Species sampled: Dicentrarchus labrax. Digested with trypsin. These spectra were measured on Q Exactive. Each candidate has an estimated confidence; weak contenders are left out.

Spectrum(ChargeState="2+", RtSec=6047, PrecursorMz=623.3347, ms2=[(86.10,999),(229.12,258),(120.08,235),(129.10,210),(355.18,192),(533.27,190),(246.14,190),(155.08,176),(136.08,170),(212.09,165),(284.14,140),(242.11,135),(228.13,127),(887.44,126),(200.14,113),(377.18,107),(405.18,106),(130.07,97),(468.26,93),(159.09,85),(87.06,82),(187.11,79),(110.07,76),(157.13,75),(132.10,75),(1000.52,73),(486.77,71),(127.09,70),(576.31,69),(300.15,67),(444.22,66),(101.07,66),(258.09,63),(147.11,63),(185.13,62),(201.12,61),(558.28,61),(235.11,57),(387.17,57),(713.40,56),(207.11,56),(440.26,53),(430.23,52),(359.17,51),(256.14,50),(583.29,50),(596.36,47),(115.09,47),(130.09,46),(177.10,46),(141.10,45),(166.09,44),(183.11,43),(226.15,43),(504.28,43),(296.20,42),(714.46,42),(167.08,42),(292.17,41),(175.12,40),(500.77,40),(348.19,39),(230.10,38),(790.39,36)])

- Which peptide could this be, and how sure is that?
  {"PGSYKPWALNI": "99%"}

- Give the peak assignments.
  86.10 imm(L/I)
87.06 imm(N)
127.09 a2
132.10 y1
136.08 imm(Y)
155.08 b2
157.13 internal AL-CO
159.09 imm(W)
185.13 internal AL
226.15 internal KP
228.13 y2-H2O
229.12 y2-NH3
242.11 b3
246.14 y2
256.14 internal PW-CO
284.14 internal PW
292.17 internal YK
355.18 internal PWA
377.18 a4
387.17 b4-H2O
405.18 b4
444.22 b8²⁺
468.26 internal PWAL
500.77 b9²⁺
533.27 b5
713.40 y6
887.44 b8
1000.52 b9

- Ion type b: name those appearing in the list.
  b2, b3, b4, b5, b8 and b9.

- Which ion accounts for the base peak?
  The ion imm(L/I) gives the peak at m/z 86.10; it corresponds to the immonium ion of leucine or isoleucine.

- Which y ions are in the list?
  y1, y2 and y6.